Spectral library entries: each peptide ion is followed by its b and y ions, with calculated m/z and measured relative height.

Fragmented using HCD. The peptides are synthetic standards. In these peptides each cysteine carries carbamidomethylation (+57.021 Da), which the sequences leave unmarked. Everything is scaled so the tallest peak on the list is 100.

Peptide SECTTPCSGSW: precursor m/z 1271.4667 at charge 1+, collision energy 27
377.11 : 2.0 <b3>
579.21 : 2.0 <b5>
596.21 : 2.0 <y5>
693.27 : 100.0 <y6>
794.31 : 9.0 <y7>
895.36 : 1.0 <y8>
923.32 : 2.0 <b8>
1055.39 : 1.0 <y9>
1067.38 : 3.0 <b10>

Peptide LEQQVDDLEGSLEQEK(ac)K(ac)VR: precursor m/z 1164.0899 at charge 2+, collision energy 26
175.12 : 28.0 <y1>
243.13 : 10.0 <b2>
274.19 : 18.0 <y2>
371.19 : 21.0 <b3>
444.29 : 30.0 <y3>
499.25 : 33.0 <b4>
598.32 : 31.0 <b5>
614.40 : 23.0 <y4>
713.35 : 10.0 <b6>
743.44 : 22.0 <y5>
828.37 : 18.0 <b7>
871.50 : 33.0 <y6>
941.46 : 16.0 <b8>
942.45 : 7.0 <b16^2>
979.00 : 3.0 <y16^2>
1000.54 : 39.0 <y7>
1043.03 : 7.0 <y17^2>
1070.50 : 15.0 <b9>
1113.63 : 27.0 <y8>
1127.52 : 4.0 <b10>
1200.66 : 24.0 <y9>
1214.55 : 5.0 <b11>
1257.68 : 100.0 <y10>
1327.64 : 2.0 <b12>
1386.72 : 55.0 <y11>
1456.68 : 3.0 <b13>
1499.81 : 18.0 <y12>
1614.83 : 14.0 <y13>
1713.78 : 1.0 <b15>
1729.86 : 32.0 <y14>
1828.93 : 10.0 <y15>
1956.99 : 2.0 <y16>

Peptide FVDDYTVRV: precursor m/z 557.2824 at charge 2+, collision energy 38
247.14 : 9.0 <b2>
274.19 : 5.0 <y2>
362.17 : 2.0 <b3>
373.26 : 3.0 <y3>
474.30 : 12.0 <y4>
637.37 : 48.0 <y5>
752.39 : 28.0 <y6>
867.42 : 100.0 <y7>
966.49 : 17.0 <y8>

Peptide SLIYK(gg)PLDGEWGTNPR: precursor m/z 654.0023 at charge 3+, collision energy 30
175.12 : 6.0 <y1>
201.12 : 77.0 <b2>
272.17 : 13.0 <y2>
314.21 : 20.0 <b3>
365.69 : 6.0 <y6^2>
386.21 : 9.0 <y3>
487.26 : 16.0 <y4>
522.79 : 4.0 <b8^2>
544.28 : 75.0 <y5>
621.30 : 37.0 <y11^2>
719.41 : 7.0 <b5>
730.36 : 51.0 <y6>
742.37 : 50.0 <y12^2>
823.90 : 12.0 <y13^2>
859.41 : 7.0 <y7>
880.44 : 6.0 <y14^2>
916.43 : 31.0 <y8>
1031.45 : 21.0 <y9>
1144.54 : 8.0 <y10>
1241.59 : 100.0 <y11>

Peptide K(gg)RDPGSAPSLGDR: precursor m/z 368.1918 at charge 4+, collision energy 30
175.12 : 42.0 <y1>
230.63 : 3.0 <y4^2>
290.15 : 8.0 <y2>
306.17 : 6.0 <b4^2>
322.67 : 13.0 <y6^2>
334.68 : 6.0 <b5^2>
347.17 : 100.0 <y3>
378.19 : 15.0 <b6^2>
413.71 : 20.0 <b7^2>
460.25 : 40.0 <y4>
462.24 : 5.0 <b8^2>
514.27 : 7.0 <b3>
547.28 : 46.0 <y5>
611.33 : 5.0 <b4>
644.34 : 14.0 <y6>
668.35 : 8.0 <b5>
755.38 : 18.0 <b6>
826.42 : 24.0 <b7>

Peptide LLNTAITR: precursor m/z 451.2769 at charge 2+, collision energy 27
175.12 : 2.0 <y1>
227.18 : 24.0 <b2>
276.17 : 3.0 <y2>
341.22 : 4.0 <b3>
389.25 : 9.0 <y3>
442.27 : 4.0 <b4>
460.29 : 14.0 <y4>
561.34 : 19.0 <y5>
675.38 : 100.0 <y6>
788.46 : 12.0 <y7>